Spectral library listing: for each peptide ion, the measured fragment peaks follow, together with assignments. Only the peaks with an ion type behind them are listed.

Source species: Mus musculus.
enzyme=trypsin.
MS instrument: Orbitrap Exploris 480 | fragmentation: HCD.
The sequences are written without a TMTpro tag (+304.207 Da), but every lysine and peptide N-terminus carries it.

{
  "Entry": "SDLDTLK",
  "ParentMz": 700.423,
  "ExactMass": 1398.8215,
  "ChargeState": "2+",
  "moz": [1008.595,949.521,931.515,921.529,893.570,836.439,818.428,808.443,780.484,762.469,735.389,691.418,665.457,620.362,564.408,507.277,451.323,392.249,305.216],
  "intensity": [11.5,29.8,19.0,9.0,24.3,39.6,16.7,6.7,19.0,6.2,79.1,5.2,56.3,19.5,31.0,68.3,100.0,9.6,37.0],
  "assignment": ["y6","b6","b6-H2O","a6","y5","b5","b5-H2O","a5","y4","y4-H2O","b4","prec-H2O^2+","y3","b3","y2","b2","y1","b1","intact tag"]
}
Certainty: 99%

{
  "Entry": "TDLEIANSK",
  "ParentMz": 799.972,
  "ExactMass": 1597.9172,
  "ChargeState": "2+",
  "moz": [1193.681,1148.619,1078.648,1061.586,1033.592,965.568,947.543,919.550,876.506,848.511,836.522,791.463,790.966,763.420,735.426,723.438,652.399,634.378,606.382,538.355,521.292,451.323,406.264,358.163,305.216],
  "intensity": [8.3,8.9,19.8,20.5,5.5,16.5,38.1,4.5,48.8,5.4,35.8,12.6,7.7,100.0,15.6,50.8,34.6,23.4,5.7,32.6,75.3,43.8,21.4,5.9,33.8],
  "assignment": ["y8","b8","y7","b7","a7","y6","b6","a6","b5","a5","y5","prec-NH3^2+","prec-H2O^2+","b4","a4","y4","y3","b3","a3","y2","b2","y1","b1","int(DLE)","intact tag"]
}
Certainty: 99%

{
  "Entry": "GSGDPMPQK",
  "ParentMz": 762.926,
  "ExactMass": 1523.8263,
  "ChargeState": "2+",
  "moz": [1076.586,1074.528,1046.535,1001.547,904.530,849.415,821.420,807.477,718.373,676.436,659.407,621.320,603.309,579.383,506.293,454.215,451.323,449.271,362.237,305.216,229.102,226.120],
  "intensity": [2.3,5.8,1.8,2.2,53.4,33.7,11.6,6.2,7.2,100.0,1.9,83.1,2.2,4.2,4.3,2.0,27.2,4.7,6.7,14.2,2.1,3.5],
  "assignment": ["y7","b8","a8","y6-H2O","y5","b6","a6","y4","b5","y3","y3-NH3","b4","b4-H2O","y2","b3","int(PMPQ)","y1","b2","b1","intact tag","int(PM)","int(PQ)"]
}
Certainty: 99%